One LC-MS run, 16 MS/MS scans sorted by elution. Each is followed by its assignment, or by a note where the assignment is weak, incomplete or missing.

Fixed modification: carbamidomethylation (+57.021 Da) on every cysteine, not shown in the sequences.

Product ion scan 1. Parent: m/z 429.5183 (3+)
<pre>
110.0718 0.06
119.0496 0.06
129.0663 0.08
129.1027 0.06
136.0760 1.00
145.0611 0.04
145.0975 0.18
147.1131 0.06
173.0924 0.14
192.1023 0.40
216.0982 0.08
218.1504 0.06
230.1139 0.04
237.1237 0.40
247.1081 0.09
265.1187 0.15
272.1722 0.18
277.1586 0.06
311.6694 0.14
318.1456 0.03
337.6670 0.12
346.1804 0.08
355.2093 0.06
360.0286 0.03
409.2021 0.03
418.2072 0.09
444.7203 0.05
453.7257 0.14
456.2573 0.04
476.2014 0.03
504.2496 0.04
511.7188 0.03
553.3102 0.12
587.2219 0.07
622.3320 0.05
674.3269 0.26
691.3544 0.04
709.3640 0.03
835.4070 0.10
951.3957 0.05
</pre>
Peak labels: 110.0718 -> Imm-H, 129.0663 -> internal AG, 129.1027 -> y1-H2O, 136.0760 -> Imm-Y, 145.0611 -> internal GS, 145.0975 -> internal TA-CO, 147.1131 -> y1, 173.0924 -> internal TA, 216.0982 -> internal AGS, 218.1504 -> y2, 230.1139 -> internal TAG, 237.1237 -> a2, 247.1081 -> b2-H2O, 265.1187 -> b2, 277.1586 -> y5 2+, 311.6694 -> y6-H3PO4 2+, 318.1456 -> b3-H2O, 355.2093 -> y3, 456.2573 -> y4, 476.2014 -> y9 2+, 511.7188 -> y10 2+, 553.3102 -> y5, 622.3320 -> y6-H3PO4, 709.3640 -> y7-H3PO4, 951.3957 -> y9
Candidate: YTAGSSS(+79.97)PTHAK
Assignment confidence: confident
Elemental formula: C51H80N15O22P
Cleavages seen: 7 of 11
Species: Homo sapiens
Precursor neutral mass: 1285.533 Da

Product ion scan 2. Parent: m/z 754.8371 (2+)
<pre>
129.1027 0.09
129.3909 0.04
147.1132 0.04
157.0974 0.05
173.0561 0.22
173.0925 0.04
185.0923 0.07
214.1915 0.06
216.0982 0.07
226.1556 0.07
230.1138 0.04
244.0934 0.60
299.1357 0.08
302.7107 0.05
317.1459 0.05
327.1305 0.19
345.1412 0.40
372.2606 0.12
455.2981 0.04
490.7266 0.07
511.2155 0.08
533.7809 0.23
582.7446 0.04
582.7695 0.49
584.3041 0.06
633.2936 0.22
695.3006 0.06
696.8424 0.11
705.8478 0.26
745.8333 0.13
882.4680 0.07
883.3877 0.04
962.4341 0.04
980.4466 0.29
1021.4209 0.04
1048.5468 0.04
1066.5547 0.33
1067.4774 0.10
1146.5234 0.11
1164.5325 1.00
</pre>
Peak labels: 129.1027 -> y1-H2O, 147.1132 -> y1, 157.0974 -> internal PS-CO, 173.0561 -> b2, 173.0925 -> internal AT, 185.0923 -> internal PS, 216.0982 -> a3, 226.1556 -> internal PK, 230.1138 -> internal GAT, 244.0934 -> b3, 299.1357 -> internal PSN, 317.1459 -> a4, 327.1305 -> b4-H2O, 345.1412 -> b4, 372.2606 -> y3, 455.2981 -> y4-H3PO4, 490.7266 -> y8 2+, 511.2155 -> b6-H2O, 533.7809 -> y10-H3PO4 2+, 582.7695 -> y10 2+, 584.3041 -> y11-H3PO4 2+, 633.2936 -> y11 2+, 695.3006 -> b8-H2O, 705.8478 -> precursor-H3PO4 2+, 745.8333 -> precursor-H2O 2+, 882.4680 -> y8-H3PO4, 883.3877 -> y7, 962.4341 -> y8-H2O, 980.4466 -> y8, 1066.5547 -> y10-H3PO4, 1067.4774 -> y9, 1146.5234 -> y10-H2O, 1164.5325 -> y10
Candidate: DGATPSPSNET(+79.97)PKK
Assignment confidence: fairly confident
Other candidates: DGATPSPS(+79.97)NETPKK (doubtful)
Elemental formula: C59H98N17O27P
Cleavages seen: 8 of 13
Species: Homo sapiens
Precursor neutral mass: 1507.660 Da

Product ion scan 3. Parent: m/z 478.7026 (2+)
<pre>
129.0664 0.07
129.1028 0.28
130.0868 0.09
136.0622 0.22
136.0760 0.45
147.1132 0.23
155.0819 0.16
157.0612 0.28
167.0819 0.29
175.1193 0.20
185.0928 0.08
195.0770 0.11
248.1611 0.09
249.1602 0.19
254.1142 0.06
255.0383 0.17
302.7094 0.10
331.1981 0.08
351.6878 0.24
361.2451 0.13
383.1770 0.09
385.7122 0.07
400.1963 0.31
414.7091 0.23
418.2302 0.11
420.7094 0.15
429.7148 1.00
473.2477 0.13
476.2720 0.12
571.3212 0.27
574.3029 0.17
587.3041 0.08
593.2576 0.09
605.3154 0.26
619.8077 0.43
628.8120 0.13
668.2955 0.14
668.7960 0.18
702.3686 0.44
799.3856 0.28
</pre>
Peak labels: 129.1028 -> y1-H2O, 130.0868 -> y1-NH3, 147.1132 -> y1, 157.0612 -> b2-H3PO4, 248.1611 -> y2, 254.1142 -> b3-H3PO4, 255.0383 -> b2, 351.6878 -> y6 2+, 361.2451 -> y3, 429.7148 -> precursor-H3PO4 2+, 476.2720 -> y4, 587.3041 -> y5-H2O, 605.3154 -> y5, 702.3686 -> y6
Candidate: SS(+79.97)PEDLTK
Assignment confidence: leaning
Other candidates: S(+79.97)SPEDLTK (doubtful)
Species: Homo sapiens
Precursor neutral mass: 955.391 Da

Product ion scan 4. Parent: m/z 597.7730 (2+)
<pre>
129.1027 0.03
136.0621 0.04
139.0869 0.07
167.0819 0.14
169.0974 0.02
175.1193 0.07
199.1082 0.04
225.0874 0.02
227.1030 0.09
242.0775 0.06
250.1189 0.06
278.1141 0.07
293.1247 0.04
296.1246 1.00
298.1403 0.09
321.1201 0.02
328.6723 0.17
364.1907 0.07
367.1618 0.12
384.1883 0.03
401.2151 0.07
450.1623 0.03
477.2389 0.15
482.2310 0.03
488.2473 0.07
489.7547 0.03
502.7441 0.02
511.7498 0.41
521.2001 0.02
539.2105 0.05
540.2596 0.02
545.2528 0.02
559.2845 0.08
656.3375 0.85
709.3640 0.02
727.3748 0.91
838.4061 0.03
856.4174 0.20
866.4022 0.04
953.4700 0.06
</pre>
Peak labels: 139.0869 -> internal S(-18.01)P-CO, 167.0819 -> internal S(-18.01)P, 169.0974 -> internal AP, 175.1193 -> y1, 199.1082 -> internal PE-CO, 227.1030 -> internal PE, 242.0775 -> b3, 278.1141 -> internal S(-18.01)PE-H2O, 296.1246 -> internal S(-18.01)PE, 298.1403 -> internal PEA, 321.1201 -> b4-H2O, 328.6723 -> y6 2+, 364.1907 -> y7 2+, 367.1618 -> internal S(-18.01)PEA, 384.1883 -> y3-NH3, 401.2151 -> y3, 450.1623 -> b5-H2O, 477.2389 -> y9 2+, 488.2473 -> y4, 502.7441 -> y10-H2O 2+, 511.7498 -> y10 2+, 521.2001 -> b6-H2O, 539.2105 -> b6, 540.2596 -> y11 2+, 559.2845 -> y5, 656.3375 -> y6, 709.3640 -> y7-H2O, 727.3748 -> y7, 838.4061 -> y8-H2O, 856.4174 -> y8, 953.4700 -> y9
Candidate: DGS(-18.01)PEAPASPER
Assignment confidence: fairly confident
Elemental formula: C49H75N15O20
Cleavages seen: 10 of 11
Species: Homo sapiens
Precursor neutral mass: 1193.531 Da

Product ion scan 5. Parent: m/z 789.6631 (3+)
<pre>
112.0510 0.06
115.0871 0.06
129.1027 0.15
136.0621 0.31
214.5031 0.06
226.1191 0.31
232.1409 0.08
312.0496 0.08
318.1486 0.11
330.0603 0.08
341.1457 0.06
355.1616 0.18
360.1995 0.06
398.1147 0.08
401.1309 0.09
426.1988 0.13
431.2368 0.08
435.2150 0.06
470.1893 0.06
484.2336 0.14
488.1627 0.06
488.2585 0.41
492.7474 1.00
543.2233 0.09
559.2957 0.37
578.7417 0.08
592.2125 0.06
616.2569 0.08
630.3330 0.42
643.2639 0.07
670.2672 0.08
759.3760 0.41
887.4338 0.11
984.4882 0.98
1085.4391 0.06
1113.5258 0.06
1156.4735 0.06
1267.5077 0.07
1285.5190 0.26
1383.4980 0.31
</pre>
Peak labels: 226.1191 -> internal PQ, 232.1409 -> y2, 341.1457 -> internal PDQ, 355.1616 -> internal EPQ, 360.1995 -> y3, 401.1309 -> b4-H3PO4, 426.1988 -> internal AEPQ, 431.2368 -> y4, 435.2150 -> y9-H2O 2+, 470.1893 -> internal PDQE, 484.2336 -> y10-NH3 2+, 488.1627 -> b5-H3PO4, 488.2585 -> y5, 492.7474 -> y10 2+, 543.2233 -> b10-H3PO4 2+, 559.2957 -> y6, 578.7417 -> b11-H3PO4 2+, 592.2125 -> b10 2+, 616.2569 -> b6-H3PO4, 630.3330 -> y7, 643.2639 -> b12-H3PO4 2+, 670.2672 -> internal PDQEAE, 759.3760 -> y8, 887.4338 -> y9, 984.4882 -> y10, 1085.4391 -> b10-H3PO4, 1113.5258 -> y11, 1156.4735 -> b11-H3PO4, 1285.5190 -> b12-H3PO4, 1383.4980 -> b12
Candidate: S(+79.97)DSESKPDQEAEPQEAAGAQGR
Assignment confidence: tentative
Other candidates: SDS(+79.97)ESKPDQEAEPQEAAGAQGR (doubtful); SDSES(+79.97)KPDQEAEPQEAAGAQGR (doubtful)
Species: Homo sapiens
Precursor neutral mass: 2365.967 Da

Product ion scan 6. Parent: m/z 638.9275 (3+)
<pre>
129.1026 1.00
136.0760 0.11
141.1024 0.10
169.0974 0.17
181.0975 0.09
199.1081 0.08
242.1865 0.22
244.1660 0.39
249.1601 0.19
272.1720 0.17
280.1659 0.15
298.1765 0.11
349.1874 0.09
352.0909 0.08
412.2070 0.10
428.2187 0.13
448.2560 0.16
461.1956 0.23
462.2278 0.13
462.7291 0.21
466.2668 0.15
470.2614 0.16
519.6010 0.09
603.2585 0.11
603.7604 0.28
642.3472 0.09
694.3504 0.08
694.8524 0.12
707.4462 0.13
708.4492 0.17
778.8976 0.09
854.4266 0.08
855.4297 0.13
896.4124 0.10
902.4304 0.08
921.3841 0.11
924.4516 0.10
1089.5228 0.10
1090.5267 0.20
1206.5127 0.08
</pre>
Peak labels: nothing assigned
Candidate: no confident match
Precursor neutral mass: 1913.761 Da

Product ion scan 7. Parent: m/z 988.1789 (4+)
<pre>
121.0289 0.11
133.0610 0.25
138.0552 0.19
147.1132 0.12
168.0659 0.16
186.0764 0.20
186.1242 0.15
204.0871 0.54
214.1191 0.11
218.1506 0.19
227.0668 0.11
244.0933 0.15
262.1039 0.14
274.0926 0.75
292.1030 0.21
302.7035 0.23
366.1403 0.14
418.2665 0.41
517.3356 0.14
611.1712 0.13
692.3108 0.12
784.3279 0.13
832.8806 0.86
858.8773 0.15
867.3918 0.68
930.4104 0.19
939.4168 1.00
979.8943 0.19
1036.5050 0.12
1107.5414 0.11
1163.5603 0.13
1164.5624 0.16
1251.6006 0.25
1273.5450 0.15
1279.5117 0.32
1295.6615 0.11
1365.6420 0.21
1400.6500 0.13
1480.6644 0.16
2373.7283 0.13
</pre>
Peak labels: 133.0610 -> y1, 186.1242 -> a2, 214.1191 -> b2, 244.0933 -> y2-H2O, 262.1039 -> y2, 692.3108 -> y6, 1279.5117 -> y11
Candidate: NVQQDNSEAGTQPQVQTDAQQTSQSPPS(+79.97)PELTSEEN
Assignment confidence: tentative
Other candidates: NVQQDNSEAGTQPQVQTDAQQTSQSPPSPELTS(+79.97)EEN (doubtful)
Precursor neutral mass: 3948.686 Da

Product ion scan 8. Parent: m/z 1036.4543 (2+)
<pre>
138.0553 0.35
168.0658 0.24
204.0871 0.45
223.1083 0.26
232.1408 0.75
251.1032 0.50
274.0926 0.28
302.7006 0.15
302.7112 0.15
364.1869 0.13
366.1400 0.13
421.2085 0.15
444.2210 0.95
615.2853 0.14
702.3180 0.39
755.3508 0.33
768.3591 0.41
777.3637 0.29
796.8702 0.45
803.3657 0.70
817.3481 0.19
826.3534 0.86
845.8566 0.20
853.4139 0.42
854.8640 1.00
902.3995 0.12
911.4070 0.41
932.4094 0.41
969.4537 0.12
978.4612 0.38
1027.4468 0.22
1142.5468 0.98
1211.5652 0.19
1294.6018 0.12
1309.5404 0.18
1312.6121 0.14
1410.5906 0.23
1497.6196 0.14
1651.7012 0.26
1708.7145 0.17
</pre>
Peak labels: 223.1083 -> a2, 232.1408 -> y2, 251.1032 -> b2, 364.1869 -> b3, 421.2085 -> b4, 444.2210 -> y4, 615.2853 -> y6, 702.3180 -> y7, 777.3637 -> y16-H3PO4 2+, 803.3657 -> y8, 817.3481 -> y16-H2O 2+, 826.3534 -> y16 2+, 845.8566 -> y17-H2O 2+, 854.8640 -> y17 2+, 902.3995 -> y18-H2O 2+, 911.4070 -> y18 2+, 932.4094 -> y9, 1027.4468 -> precursor-H2O 2+, 1142.5468 -> y11, 1211.5652 -> y12-H2O, 1312.6121 -> y13-H3PO4, 1410.5906 -> y13, 1497.6196 -> y14, 1651.7012 -> y16, 1708.7145 -> y17
Candidate: SYLGPGST(+79.97)SPLETSGNPN(+0.98)GR
Assignment confidence: doubtful
Precursor neutral mass: 2070.894 Da

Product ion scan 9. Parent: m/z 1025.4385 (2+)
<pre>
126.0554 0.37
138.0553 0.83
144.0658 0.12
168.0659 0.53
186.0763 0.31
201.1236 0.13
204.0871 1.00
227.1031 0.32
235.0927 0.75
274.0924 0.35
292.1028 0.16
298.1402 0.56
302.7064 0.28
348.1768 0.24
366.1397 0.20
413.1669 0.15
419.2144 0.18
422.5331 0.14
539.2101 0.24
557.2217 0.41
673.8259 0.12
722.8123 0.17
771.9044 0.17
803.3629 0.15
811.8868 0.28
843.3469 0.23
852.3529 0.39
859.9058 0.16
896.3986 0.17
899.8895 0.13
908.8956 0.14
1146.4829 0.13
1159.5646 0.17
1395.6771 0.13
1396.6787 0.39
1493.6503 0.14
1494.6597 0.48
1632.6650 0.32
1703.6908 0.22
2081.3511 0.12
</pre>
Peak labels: 235.0927 -> y2, 298.1402 -> internal PEA, 348.1768 -> y3, 419.2144 -> y4, 539.2101 -> b6-H2O, 557.2217 -> b6, 843.3469 -> b16-NH3 2+, 899.8895 -> b17-NH3 2+, 1395.6771 -> y13-H3PO4, 1493.6503 -> y13
Candidate: DGSPEAPAS(+79.97)PEREEVALSE
Assignment confidence: tentative
Precursor neutral mass: 2048.862 Da

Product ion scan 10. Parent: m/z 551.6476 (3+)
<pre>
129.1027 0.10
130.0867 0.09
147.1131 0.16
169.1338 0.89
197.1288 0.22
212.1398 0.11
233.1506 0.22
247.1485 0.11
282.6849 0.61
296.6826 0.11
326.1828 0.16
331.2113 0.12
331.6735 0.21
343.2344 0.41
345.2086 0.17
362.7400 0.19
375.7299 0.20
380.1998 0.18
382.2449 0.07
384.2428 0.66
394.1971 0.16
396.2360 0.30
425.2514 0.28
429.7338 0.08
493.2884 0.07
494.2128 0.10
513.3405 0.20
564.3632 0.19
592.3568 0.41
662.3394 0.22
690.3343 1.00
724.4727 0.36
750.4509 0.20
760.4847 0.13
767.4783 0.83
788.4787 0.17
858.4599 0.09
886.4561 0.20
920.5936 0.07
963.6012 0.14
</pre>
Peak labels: 129.1027 -> y1-H2O, 130.0867 -> y1-NH3, 147.1131 -> y1, 247.1485 -> b5-H3PO4 2+, 296.6826 -> b6-H3PO4 2+, 343.2344 -> y3, 345.2086 -> b7-H3PO4 2+, 394.1971 -> b7 2+, 396.2360 -> b4-H3PO4, 493.2884 -> b5-H3PO4, 494.2128 -> b4, 513.3405 -> y5, 592.3568 -> b6-H3PO4, 662.3394 -> a6, 690.3343 -> b6, 788.4787 -> b8-H3PO4, 858.4599 -> a8, 886.4561 -> b8
Candidate: GRLS(+79.97)PVPVPRAVPVK at M+1
Assignment confidence: fairly confident
Elemental formula: C72H127N22O20P
Cleavages seen: 7 of 14
Species: Homo sapiens
Precursor neutral mass: 1651.921 Da (M+1 peak)

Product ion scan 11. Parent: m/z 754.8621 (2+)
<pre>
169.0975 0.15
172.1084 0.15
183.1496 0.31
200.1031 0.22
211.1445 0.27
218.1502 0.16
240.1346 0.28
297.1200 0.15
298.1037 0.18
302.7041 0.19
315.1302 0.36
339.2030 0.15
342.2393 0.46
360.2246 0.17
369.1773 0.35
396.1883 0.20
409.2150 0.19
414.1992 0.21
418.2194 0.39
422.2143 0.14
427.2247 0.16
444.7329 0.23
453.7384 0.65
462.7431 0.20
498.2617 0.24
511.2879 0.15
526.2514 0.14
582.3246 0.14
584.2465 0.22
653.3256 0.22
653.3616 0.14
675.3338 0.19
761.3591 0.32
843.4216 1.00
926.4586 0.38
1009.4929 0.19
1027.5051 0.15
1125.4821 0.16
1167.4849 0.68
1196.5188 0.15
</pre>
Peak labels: 342.2393 -> y3, 584.2465 -> b11 2+, 761.3591 -> b8-H3PO4, 1167.4849 -> b11
Candidate: ATHPPSST(+79.97)PPNPLL
Assignment confidence: doubtful
Other candidates: ATHPPSS(+79.97)TPPNPLL (doubtful)
Precursor neutral mass: 1507.710 Da

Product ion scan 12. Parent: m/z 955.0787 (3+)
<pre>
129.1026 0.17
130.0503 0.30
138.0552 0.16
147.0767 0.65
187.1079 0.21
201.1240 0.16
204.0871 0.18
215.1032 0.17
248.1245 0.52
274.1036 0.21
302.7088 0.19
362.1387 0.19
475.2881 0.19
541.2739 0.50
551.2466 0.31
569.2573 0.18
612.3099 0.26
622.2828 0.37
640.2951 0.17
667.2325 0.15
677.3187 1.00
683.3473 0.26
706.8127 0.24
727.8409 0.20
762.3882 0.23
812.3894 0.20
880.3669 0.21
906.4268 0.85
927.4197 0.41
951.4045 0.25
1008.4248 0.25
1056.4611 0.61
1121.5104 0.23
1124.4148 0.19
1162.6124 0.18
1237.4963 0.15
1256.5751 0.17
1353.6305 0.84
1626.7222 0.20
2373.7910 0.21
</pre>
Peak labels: 130.0503 -> y1-NH3, 147.0767 -> y1, 201.1240 -> internal SL, 248.1245 -> y2, 274.1036 -> internal GDT, 541.2739 -> y5, 569.2573 -> b6-H3PO4, 612.3099 -> y6, 640.2951 -> b7-H3PO4, 667.2325 -> b6, 677.3187 -> y13 2+, 683.3473 -> y7, 727.8409 -> y14 2+, 812.3894 -> y8, 927.4197 -> y9, 1056.4611 -> y10, 1124.4148 -> b11, 1237.4963 -> b12, 1256.5751 -> y12, 1353.6305 -> y13, 1626.7222 -> y16
Candidate: ST(+79.97)PTAEAEEAGIGDTPSLEDEAAGHVTQ
Assignment confidence: tentative
Other candidates: STPT(+79.97)AEAEEAGIGDTPSLEDEAAGHVTQ (doubtful); S(+79.97)TPTAEAEEAGIGDTPSLEDEAAGHVTQ (doubtful)
Species: Homo sapiens
Precursor neutral mass: 2862.214 Da

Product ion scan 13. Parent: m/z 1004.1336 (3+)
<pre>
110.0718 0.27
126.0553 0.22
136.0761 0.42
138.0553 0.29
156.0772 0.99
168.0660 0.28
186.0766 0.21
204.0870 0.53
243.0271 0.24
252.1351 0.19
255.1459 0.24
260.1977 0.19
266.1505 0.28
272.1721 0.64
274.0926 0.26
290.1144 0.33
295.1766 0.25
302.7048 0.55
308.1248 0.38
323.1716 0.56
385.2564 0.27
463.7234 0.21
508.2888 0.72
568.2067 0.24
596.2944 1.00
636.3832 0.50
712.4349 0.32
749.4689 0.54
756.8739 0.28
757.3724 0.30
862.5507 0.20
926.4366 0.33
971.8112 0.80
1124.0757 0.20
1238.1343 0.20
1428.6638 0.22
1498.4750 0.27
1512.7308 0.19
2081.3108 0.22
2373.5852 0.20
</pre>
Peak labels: 110.0718 -> Imm-H, 136.0761 -> Imm-Y, 156.0772 -> y1, 255.1459 -> y2, 290.1144 -> b3-H2O, 308.1248 -> b3, 508.2888 -> y5, 568.2067 -> b5, 636.3832 -> y6, 749.4689 -> y7, 862.5507 -> y8
Candidate: GSYMEVEDNRS(+79.97)QVETDDLILKPGVVH
Assignment confidence: tentative
Other candidates: GSYMEVEDNRSQVET(+79.97)DDLILKPGVVH (doubtful)
Species: Homo sapiens
Precursor neutral mass: 3009.379 Da

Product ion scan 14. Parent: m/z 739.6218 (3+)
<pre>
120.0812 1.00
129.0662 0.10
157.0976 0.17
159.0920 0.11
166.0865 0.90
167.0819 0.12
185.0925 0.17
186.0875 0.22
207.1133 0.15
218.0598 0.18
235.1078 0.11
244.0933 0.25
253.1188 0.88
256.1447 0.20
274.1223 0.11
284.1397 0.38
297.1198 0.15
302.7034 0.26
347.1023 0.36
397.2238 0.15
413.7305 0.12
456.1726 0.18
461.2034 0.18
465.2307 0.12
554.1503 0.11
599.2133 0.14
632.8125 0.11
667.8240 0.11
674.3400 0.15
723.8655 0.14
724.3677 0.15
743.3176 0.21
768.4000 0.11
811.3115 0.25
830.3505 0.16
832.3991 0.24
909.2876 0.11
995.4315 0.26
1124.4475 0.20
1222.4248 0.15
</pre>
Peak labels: 120.0812 -> Imm-F, 159.0920 -> Imm-W, 166.0865 -> y1, 186.0875 -> internal GQ, 218.0598 -> internal CG, 235.1078 -> y2-H2O, 244.0933 -> b2, 253.1188 -> y2, 256.1447 -> internal PW-CO, 274.1223 -> internal LC, 284.1397 -> internal PW, 347.1023 -> internal CGE, 397.2238 -> internal PWL, 456.1726 -> b4-H3PO4, 554.1503 -> b4, 599.2133 -> y5, 743.3176 -> internal PWLCGE, 811.3115 -> b7-H3PO4, 909.2876 -> b7, 995.4315 -> y8, 1124.4475 -> b10-H3PO4, 1222.4248 -> b10
Candidate: NEET(+79.97)PEEGQQPWLCGESF
Assignment confidence: fairly confident
Elemental formula: C91H130N23O38PS
Cleavages seen: 7 of 17
Species: Homo sapiens
Precursor neutral mass: 2215.844 Da

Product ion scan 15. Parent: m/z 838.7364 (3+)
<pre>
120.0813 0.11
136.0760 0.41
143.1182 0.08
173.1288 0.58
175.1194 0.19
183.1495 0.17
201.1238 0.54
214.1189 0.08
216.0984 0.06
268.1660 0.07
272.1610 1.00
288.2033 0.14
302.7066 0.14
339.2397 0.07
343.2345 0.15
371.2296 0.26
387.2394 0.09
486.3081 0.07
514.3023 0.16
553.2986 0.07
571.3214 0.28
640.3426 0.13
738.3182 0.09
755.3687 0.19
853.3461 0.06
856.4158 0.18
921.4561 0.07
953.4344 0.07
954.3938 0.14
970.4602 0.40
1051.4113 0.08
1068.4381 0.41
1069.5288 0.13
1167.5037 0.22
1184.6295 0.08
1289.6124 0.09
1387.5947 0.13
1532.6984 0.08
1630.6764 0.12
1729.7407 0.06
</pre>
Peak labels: 120.0813 -> Imm-F, 136.0760 -> Imm-Y, 173.1288 -> a2, 175.1194 -> y1, 201.1238 -> b2, 214.1189 -> internal VN, 216.0984 -> internal NT, 268.1660 -> internal GPI, 272.1610 -> b3, 288.2033 -> y2, 343.2345 -> a4, 371.2296 -> b4, 514.3023 -> y4, 553.2986 -> internal PIVNE, 571.3214 -> y5, 640.3426 -> y6-H3PO4, 738.3182 -> y6, 755.3687 -> y7-H3PO4, 853.3461 -> y7, 856.4158 -> y8-H3PO4, 921.4561 -> y17-H3PO4 2+, 954.3938 -> y8, 1051.4113 -> y9-NH3, 1068.4381 -> y9, 1069.5288 -> y10-H3PO4, 1167.5037 -> y10, 1184.6295 -> b12, 1289.6124 -> y12-H3PO4, 1387.5947 -> y12, 1532.6984 -> y14-H3PO4, 1630.6764 -> y14, 1729.7407 -> y15
Candidate: SIAVFGPIVNEGYVNTDS(+79.97)GPELR
Assignment confidence: confident
Elemental formula: C108H169N28O39P
Cleavages seen: 16 of 22
Species: Homo sapiens
Precursor neutral mass: 2513.187 Da

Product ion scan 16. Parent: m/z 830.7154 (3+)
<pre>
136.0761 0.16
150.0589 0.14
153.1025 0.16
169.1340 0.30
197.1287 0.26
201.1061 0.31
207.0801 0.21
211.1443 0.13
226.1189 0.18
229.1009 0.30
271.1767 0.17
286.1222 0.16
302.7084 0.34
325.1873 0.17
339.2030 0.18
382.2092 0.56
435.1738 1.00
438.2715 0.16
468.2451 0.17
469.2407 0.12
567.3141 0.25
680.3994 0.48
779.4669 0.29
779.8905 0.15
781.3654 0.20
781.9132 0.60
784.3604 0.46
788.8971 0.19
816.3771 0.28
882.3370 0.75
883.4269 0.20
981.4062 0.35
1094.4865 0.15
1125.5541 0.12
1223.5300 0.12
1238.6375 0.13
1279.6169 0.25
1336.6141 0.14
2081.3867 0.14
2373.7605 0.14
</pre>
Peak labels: 150.0589 -> y1, 207.0801 -> y2, 211.1443 -> b2, 435.1738 -> y4, 816.3771 -> y8, 1279.6169 -> b12-H3PO4
Candidate: IPIVAQNSEEES(+79.97)PLSPVGQPMGM
Assignment confidence: tentative
Other candidates: IPIVAQNSEEESPLS(+79.97)PVGQPMGM (tentative); IPIVAQNS(+79.97)EEESPLSPVGQPMGM (doubtful)
Species: Homo sapiens
Precursor neutral mass: 2489.124 Da

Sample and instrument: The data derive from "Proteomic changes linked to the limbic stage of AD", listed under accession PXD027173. Sample: Homo sapiens. Proteolysis: trypsin. Data were collected with HCD fragmentation on Q Exactive HF.